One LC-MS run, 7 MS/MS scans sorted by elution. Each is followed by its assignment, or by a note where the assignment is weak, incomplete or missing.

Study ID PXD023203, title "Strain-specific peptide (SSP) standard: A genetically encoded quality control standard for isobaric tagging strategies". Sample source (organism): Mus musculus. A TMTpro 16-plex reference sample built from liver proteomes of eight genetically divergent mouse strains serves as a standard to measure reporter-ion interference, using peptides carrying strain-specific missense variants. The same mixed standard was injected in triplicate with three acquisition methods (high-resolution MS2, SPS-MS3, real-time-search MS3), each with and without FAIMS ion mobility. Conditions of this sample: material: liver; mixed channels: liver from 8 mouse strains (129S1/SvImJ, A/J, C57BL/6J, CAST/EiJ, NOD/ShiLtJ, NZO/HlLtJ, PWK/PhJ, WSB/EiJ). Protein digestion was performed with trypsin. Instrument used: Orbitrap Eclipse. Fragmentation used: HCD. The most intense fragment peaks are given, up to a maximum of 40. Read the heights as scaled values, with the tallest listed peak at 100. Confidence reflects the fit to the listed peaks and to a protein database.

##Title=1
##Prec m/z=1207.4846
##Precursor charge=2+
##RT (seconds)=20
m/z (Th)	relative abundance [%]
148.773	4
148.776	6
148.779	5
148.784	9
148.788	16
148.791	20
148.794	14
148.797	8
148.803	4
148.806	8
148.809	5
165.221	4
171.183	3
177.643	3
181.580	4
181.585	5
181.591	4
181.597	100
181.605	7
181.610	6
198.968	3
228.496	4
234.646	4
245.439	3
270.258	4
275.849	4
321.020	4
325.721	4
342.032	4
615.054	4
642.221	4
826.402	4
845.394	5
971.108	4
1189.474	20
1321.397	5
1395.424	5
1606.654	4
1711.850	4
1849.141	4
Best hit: unidentified

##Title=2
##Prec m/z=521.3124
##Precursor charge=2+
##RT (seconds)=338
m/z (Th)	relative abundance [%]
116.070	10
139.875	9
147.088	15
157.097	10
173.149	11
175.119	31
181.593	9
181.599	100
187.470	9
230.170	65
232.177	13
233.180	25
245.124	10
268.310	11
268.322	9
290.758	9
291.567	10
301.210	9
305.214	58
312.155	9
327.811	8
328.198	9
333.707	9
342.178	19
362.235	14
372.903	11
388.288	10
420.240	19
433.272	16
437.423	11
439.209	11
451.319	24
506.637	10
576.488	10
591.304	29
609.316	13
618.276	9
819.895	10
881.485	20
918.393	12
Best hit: not identified

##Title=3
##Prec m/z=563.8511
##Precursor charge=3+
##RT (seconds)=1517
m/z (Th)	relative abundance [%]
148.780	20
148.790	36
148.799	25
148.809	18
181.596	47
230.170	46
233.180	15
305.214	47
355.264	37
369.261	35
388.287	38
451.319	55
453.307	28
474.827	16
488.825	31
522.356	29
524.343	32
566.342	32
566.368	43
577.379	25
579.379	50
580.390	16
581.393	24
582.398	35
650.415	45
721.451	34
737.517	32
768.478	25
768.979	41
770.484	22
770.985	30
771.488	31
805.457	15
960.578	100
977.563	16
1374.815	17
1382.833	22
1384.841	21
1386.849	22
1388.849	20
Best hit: unidentified

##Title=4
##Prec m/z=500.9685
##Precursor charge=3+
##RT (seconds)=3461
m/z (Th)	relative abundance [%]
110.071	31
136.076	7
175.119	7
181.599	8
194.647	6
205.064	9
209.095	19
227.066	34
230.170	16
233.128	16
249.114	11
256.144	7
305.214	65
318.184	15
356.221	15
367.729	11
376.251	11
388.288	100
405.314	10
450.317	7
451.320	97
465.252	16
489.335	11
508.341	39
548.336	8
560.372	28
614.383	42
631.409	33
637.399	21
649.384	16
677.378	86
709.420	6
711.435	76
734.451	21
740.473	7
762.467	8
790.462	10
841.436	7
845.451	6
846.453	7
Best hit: [Acetyl]-SDK[TMTpro]LPYK[TMTpro]
Reliability: low
Peak assignments: 451.32 y(1) | 614.38 y(2) | 711.44 y(3) | 356.22 y(3)^2 | 677.38 b(3) | 790.46 b(4) | 227.07 b(2)-H2O | 649.38 a(3) | 762.47 a(4) | 548.34 internal-DK[TMTpro] | 136.08 immonium Y | 305.21 tag ion

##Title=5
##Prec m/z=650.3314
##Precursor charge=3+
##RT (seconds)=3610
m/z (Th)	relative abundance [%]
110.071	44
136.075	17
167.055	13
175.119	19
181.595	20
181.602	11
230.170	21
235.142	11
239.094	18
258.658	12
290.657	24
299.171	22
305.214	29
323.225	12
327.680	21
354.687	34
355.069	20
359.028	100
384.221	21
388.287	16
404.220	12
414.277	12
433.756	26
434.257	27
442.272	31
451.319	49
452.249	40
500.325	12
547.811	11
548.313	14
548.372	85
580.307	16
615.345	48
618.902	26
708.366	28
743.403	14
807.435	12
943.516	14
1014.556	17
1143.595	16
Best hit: [TMTpro]-M[Oxidation]AGPEEM[Oxidation]SSLEK[TMTpro]
Reliability: low
Peak assignments: 451.32 y(1) | 434.26 y(5)^2 | 1014.56 y(6) | 1143.60 y(7) | 452.25 b(1) | 580.31 b(3) | 305.21 tag ion

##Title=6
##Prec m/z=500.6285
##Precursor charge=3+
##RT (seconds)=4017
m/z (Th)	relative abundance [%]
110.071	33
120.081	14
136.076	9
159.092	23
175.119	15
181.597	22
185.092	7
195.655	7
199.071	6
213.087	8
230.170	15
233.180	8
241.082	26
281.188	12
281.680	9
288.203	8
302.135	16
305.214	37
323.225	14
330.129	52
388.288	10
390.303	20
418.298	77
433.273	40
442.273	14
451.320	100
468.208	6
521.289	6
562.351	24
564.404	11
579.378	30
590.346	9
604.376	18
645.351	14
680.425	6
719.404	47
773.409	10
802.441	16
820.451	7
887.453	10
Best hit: [TMTpro]-IWDTTQK[TMTpro]
Reliability: fairly high
Mods: a TMTpro tag on the N-terminus and a TMTpro tag on K7
Order taken from the database: none
Peak assignments: 451.32 y(1) | 579.38 y(2) | 680.43 y(3) | 418.30 b(1) | 604.38 b(2) | 719.40 b(3) | 820.45 b(4) | 562.35 y(2)-NH3 | 281.68 y(2)-NH3^2 | 802.44 b(4)-H2O | 390.30 a(1) | 159.09 immonium W | 305.21 tag ion

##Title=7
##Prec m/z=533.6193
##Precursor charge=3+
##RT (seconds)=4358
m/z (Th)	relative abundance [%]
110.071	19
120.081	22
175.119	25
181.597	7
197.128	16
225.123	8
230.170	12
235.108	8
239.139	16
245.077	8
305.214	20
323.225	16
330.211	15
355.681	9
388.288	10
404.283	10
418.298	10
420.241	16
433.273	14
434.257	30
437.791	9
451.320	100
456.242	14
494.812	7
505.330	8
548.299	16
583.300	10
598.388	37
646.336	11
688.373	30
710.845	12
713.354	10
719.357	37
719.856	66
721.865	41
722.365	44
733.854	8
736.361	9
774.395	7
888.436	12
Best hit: no confident match